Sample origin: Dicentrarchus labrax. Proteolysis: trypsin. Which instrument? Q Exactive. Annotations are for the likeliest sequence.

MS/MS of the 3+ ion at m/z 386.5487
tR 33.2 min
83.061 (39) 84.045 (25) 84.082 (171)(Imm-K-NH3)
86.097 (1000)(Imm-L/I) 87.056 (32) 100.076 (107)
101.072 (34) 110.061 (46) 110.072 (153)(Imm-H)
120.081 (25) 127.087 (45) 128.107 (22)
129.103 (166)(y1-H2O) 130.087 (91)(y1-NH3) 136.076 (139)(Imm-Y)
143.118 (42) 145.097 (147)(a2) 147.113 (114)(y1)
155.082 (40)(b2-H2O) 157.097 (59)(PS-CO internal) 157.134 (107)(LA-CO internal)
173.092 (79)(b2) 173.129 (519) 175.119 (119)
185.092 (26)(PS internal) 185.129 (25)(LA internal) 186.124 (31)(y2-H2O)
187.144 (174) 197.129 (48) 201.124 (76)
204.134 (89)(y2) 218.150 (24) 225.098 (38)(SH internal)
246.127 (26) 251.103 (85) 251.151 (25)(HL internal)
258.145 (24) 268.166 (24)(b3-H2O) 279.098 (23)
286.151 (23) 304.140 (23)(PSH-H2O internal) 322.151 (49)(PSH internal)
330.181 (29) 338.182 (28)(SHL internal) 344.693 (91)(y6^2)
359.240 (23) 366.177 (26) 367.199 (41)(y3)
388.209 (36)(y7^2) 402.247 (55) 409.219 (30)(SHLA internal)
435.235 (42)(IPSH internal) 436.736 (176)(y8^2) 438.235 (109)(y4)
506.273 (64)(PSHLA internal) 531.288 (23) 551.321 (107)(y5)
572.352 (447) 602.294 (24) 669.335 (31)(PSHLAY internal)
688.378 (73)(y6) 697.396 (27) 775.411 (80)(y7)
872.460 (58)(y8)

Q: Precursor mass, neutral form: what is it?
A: The expression (m/z − 1.00728) × 3 evaluates to 1156.624 Da.

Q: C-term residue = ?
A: K, that is, lysine.

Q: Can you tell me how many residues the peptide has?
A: Number of residues: 11.

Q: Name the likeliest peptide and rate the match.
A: {"ATIPSHLAYGK": "99%"}

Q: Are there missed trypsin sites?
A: The peptide contains none.